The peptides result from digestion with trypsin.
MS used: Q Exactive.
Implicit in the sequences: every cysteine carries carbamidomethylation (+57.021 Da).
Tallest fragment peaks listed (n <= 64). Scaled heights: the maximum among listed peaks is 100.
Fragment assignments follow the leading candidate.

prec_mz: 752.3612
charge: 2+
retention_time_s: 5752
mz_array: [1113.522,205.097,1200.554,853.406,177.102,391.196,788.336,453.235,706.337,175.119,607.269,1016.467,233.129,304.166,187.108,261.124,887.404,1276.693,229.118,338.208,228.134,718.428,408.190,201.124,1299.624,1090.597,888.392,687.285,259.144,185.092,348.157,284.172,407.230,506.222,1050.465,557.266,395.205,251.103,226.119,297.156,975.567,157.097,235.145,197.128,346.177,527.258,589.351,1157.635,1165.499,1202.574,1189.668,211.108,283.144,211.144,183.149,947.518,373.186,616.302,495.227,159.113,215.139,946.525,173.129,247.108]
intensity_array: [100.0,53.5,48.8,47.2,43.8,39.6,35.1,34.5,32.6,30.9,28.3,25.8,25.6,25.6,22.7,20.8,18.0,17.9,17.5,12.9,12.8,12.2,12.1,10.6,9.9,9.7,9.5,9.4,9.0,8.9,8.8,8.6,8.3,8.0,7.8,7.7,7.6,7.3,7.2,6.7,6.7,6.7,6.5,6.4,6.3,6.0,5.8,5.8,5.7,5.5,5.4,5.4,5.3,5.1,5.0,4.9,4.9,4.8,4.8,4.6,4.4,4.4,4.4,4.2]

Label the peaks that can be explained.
{"y1": 175.119, "y4": 506.222, "y5": 607.269, "y6": 706.337, "y7": 853.406, "y8": 1016.467, "y9^2": 557.266, "y10": 1200.554, "y11": 1299.624, "b2": 205.097, "b3": 304.166, "b4": 391.196, "b10": 1113.522, "b4-18": 373.186, "a2": 177.102, "internal SP-28": 157.097, "internal VS-28": 159.113, "internal VT-28": 173.129, "internal SP": 185.092, "internal VS": 187.108, "internal VT": 201.124, "internal PY-28": 233.129, "internal PY": 261.124, "internal SPY": 348.157, "internal PYF": 408.190, "internal SPYF": 495.227}

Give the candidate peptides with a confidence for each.
GFVSPYFVTDTDR
Posterior probability: 0.99

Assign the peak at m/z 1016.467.
m/z 1016.467 is assigned as y8, that is, the last 8 residues (YFVTDTDR), charge 1+.

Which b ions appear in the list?
b2, b3, b4 and b10.

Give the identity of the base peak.
The signal at m/z 1113.522 corresponds to b10, namely the first 10 residues (GFVSPYFVTD), charge 1+.